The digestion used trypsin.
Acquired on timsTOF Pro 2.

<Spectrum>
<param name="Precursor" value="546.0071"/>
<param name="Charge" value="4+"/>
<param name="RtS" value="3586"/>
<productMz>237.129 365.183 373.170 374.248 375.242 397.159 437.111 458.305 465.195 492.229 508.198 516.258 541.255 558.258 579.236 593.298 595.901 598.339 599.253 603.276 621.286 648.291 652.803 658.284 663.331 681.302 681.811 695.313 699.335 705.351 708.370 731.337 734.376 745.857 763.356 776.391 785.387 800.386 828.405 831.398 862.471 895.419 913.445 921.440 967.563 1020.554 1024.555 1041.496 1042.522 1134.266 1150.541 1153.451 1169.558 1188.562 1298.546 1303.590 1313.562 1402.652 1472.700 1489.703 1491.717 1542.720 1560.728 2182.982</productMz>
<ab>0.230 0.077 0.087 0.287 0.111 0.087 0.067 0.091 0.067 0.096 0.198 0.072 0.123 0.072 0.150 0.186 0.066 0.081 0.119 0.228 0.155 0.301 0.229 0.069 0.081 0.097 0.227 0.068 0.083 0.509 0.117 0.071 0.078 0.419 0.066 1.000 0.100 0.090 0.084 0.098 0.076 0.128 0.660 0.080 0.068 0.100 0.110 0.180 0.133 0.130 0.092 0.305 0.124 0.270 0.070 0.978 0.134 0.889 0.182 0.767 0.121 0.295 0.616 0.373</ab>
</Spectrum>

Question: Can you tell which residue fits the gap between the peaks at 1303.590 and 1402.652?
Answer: Taking the difference yields 99.062, in agreement with valine (V), residue mass 99.068.

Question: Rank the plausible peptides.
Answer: TYGADLASVDFQHASEDARK 99%

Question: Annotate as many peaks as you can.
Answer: 776.391 -> y7, 1303.590 -> y11, 1402.652 -> y12, 1489.703 -> y13, 913.445 -> y8, 1560.728 -> y14, 705.351 -> y6, 1542.720 -> y14-H2O, 374.248 -> y3, 1188.562 -> y10, 603.276 -> b6-H2O, 508.198 -> b5, 1041.496 -> y9, 621.286 -> b6, 895.419 -> y8-H2O, 373.170 -> ASVD internal, 828.405 -> y15-H2O 2+, 921.440 -> y17-H2O 2+

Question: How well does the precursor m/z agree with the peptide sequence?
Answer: The calculated m/z comes out at 546.0106, for an error of -6.5 ppm.

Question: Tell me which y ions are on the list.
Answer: y3, y6, y7, y8, y9, y10, y11, y12, y13 and y14.

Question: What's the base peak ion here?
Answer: m/z 776.391 is assigned as y7, that is, the last 7 residues (ASEDARK), charge 1+.